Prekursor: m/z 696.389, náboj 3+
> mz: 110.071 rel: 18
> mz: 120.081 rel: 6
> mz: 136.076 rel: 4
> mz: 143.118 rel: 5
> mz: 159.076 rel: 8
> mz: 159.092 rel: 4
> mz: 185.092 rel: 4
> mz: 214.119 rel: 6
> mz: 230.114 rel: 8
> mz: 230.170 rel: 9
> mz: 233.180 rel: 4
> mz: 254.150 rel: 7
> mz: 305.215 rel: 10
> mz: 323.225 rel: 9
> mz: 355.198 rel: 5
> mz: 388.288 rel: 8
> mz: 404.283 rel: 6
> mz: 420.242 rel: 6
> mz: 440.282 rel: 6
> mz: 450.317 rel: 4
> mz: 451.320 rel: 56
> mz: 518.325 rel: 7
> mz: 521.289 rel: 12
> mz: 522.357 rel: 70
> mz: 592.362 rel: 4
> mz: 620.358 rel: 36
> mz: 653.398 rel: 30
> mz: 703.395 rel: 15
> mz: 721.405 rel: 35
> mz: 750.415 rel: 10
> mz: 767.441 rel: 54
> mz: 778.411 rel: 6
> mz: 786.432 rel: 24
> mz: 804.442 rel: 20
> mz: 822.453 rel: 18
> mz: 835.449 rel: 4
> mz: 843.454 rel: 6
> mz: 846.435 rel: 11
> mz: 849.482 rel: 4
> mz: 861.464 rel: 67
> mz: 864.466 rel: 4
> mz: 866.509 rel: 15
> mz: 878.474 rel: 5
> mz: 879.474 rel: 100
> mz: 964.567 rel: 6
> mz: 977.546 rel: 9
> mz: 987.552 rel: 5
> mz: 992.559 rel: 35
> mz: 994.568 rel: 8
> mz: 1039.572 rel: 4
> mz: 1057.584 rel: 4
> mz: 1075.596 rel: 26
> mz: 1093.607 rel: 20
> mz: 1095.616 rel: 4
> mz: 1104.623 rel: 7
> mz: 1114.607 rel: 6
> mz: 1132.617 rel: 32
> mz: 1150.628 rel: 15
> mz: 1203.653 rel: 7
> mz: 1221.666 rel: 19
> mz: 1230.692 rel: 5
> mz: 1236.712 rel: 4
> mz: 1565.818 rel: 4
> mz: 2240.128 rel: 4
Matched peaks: 159.076 internal TG, 214.119 internal VN, 230.114 internal TGA, 305.215 whole tag, 420.242 b1, 451.320 y1, 521.289 b2, 522.357 y2, 592.362 a3, 620.358 b3, 653.398 y3, 703.395 b4-H2O, 721.405 b4, 750.415 y4-NH3, 767.441 y4, 804.442 b5-H2O, 822.453 b5, 849.482 y5-NH3, 861.464 b6-H2O, 866.509 y5, 879.474 b6, 964.567 a7, 977.546 y7-NH3, 992.559 b7, 994.568 y7, 1075.596 b8-H2O, 1093.607 b8, 1095.616 y8, 1132.617 b9-H2O, 1150.628 b9, 1203.653 b10-H2O, 1221.666 b10, 1565.818 b13
Assignment: [TMTpro]-DTVTTGLTGAVNMAK[TMTpro] (prob. 90%)
Theoretical neutral mass: 2086.1589 Da
Backbone bonds with an ion: 14 of 14
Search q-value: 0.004
Neutral mass: 2086.145 Da
Order not fixed by the main ion series: none

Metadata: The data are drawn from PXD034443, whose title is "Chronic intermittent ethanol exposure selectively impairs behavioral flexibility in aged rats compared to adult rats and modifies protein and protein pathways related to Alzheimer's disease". Material from Rattus norvegicus was analysed. Sample details: material: hippocampus; time: young adult (8 weeks old at start); tmt mix: ethanol gavage and water gavage rats; fraction: 7. Proteolysis: trypsin. Note that the instrument was Q Exactive HF.